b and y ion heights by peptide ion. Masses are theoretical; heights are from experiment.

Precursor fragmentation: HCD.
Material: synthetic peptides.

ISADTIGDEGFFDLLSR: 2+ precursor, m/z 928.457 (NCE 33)
175.119  6 [y1]
201.123  10 [b2]
262.151  10 [y2]
272.160  2 [b3]
375.235  8 [y3]
387.187  11 [b4]
488.235  14 [b5]
488.319  22 [y4]
601.319  2 [b6]
603.346  7 [y5]
750.414  12 [y6]
773.368  1 [b8]
897.483  6 [y7]
954.504  29 [y8]
1083.547  22 [y9]
1198.574  17 [y10]
1255.595  100 [y11]
1368.679  23 [y12]
1469.727  9 [y13]
1584.754  6 [y14]
1655.791  3 [y15]
1742.823  2 [y16]

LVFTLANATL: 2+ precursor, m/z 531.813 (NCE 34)
132.102  100 [y1]
213.160  79 [b2]
233.150  80 [y2]
304.187  9 [y3]
360.228  9 [b3]
461.276  24 [b4]
574.360  13 [b5]
645.397  12 [b6]
759.440  11 [b7]
830.477  22 [b8]

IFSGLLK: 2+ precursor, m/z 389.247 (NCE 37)
147.113  70 [y1]
260.197  100 [y2]
261.160  8 [b2]
348.192  1 [b3]
373.281  12 [y3]
405.213  25 [b4]
430.302  22 [y4]
517.334  58 [y5]
664.403  33 [y6]

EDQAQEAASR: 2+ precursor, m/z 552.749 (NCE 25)
175.119  6 [y1]
262.151  29 [y2]
333.188  35 [y3]
373.135  10 [b3]
404.225  60 [y4]
430.715  28 [y8²⁺]
444.173  12 [b4]
533.268  100 [y5]
661.326  83 [y6]
732.363  65 [y7]
860.422  9 [y8]

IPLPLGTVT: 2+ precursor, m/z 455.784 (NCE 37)
120.066  100 [y1]
211.144  63 [b2]
219.134  8 [y2]
324.228  12 [b3]
421.281  14 [b4]
591.386  9 [b6]
692.434  6 [b7]